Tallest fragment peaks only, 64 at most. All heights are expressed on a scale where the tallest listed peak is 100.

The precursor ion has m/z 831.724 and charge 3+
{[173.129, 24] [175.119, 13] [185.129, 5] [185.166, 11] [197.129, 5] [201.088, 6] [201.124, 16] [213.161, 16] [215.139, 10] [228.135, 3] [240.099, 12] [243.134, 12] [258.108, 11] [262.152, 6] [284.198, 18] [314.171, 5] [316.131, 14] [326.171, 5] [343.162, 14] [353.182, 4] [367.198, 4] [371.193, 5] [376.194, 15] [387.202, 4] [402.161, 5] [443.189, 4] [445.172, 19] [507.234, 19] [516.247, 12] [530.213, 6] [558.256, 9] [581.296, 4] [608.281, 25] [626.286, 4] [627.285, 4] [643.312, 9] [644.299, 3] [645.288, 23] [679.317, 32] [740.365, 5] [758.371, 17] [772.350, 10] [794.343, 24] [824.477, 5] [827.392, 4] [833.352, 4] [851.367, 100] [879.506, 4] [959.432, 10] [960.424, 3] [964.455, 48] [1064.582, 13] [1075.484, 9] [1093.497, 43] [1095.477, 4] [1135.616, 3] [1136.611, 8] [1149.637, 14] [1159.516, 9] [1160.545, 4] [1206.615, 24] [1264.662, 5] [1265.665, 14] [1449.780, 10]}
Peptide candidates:
* TVWEEISGGAEQIELGDATMNSR	0.99
Modifications: none
Theoretical neutral mass: 2492.1489 Da
Bond coverage: 17 of 22
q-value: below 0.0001
Protein: Energy-dependent translational throttle protein EttA (ettA, A1B3K6)
Protein's organism: Paracoccus denitrificans
Interpreted peaks: 175.119 = y1; 262.152 = y2; 376.194 = y3; 507.234 = y4; 608.281 = y5; 679.317 = y6; 794.343 = y7; 851.367 = y8; 964.455 = y9; 1093.497 = y10; 201.124 = b2; 387.202 = b3; 516.247 = b4; 645.288 = b5; 758.371 = b6; 959.432 = b9; 1159.516 = b11; 833.352 = y8-H2O; 1075.484 = y10-H2O; 627.285 = b5-H2O; 740.365 = b6-H2O; 827.392 = b7-H2O; 173.129 = a2; 201.088 = internal AE; 215.139 = internal EI-CO; 240.099 = internal EQ-H2O; 243.134 = internal EI; 258.108 = internal EQ; 316.131 = internal WE; 353.182 = internal EQI-H2O; 371.193 = internal EQI; 445.172 = internal WEE; 558.256 = internal WEEI

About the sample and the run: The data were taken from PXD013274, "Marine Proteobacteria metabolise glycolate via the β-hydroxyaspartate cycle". The material is from Paracoccus denitrificans PD1222. Conditions of this sample: strain: PD1222; material: cells; time: mid-exponential phase; extract: SDS lysate, tryptic peptides (SP3). The proteins underwent trypsin digestion. Instrument used: Q Exactive.